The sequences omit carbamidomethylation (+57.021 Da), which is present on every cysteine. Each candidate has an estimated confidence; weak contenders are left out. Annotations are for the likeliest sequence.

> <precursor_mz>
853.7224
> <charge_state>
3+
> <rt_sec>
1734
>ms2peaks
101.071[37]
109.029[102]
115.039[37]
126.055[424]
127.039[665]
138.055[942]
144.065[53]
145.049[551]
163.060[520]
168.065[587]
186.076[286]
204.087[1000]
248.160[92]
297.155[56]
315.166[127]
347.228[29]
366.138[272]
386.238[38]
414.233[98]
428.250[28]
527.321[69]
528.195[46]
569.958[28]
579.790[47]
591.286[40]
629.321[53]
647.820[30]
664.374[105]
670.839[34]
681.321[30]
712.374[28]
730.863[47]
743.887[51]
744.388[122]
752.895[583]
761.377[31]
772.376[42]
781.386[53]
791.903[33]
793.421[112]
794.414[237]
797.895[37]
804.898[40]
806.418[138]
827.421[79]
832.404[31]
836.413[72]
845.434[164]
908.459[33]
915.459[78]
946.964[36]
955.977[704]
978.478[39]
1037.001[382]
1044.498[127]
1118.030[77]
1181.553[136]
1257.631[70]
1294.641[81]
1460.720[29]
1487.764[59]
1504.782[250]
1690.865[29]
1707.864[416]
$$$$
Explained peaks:
| m/z | ion |
|---|---|
| 248.160 | y2 |
| 347.228 | y3 |
| 712.374 | y7 |
| 978.478 | y9 |
| 315.166 | b3 |
| 414.233 | b4 |
| 527.321 | b5 |
| 664.374 | b6 |
| 793.421 | b7 |
| 579.790 | b11 2+ |
| 1257.631 | b12 |
| 629.321 | b12 2+ |
| 297.155 | b3-H2O |
| 670.839 | b13-H2O 2+ |
| 386.238 | a4 |
| 138.055 | ox HexNAc fragment |
| 144.065 | ox HexNAc fragment |
| 168.065 | ox HexNAc-2H2O |
| 186.076 | ox HexNAc-H2O |
| 204.087 | ox HexNAc |
| 366.138 | ox HexHexNAc |
| 528.195 | ox Hex2HexNAc |
| 569.958 | Y1 3+ |
| 752.895 | Y0 2+ |
| 955.977 | Y2 2+ |
| 1037.001 | Y3 2+ |
| 1118.030 | Y4 2+ |
| 1504.782 | Y0 |
| 1707.864 | Y1 |
| 428.250 | internal-SQVL |
| 101.071 | imm Q |
Top candidate: VSQVLHEGGHN(+1054.37)VTK (fairly confident, 90%)
Elemental formula: C104H171N23O51; Error: -1.6 ppm; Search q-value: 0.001; Precursor neutral mass: 2558.145 Da; Order taken from the database: V1-Q3, G8-N11, T13-K14

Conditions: The biological material was derived from Mus musculus. enzyme=trypsin.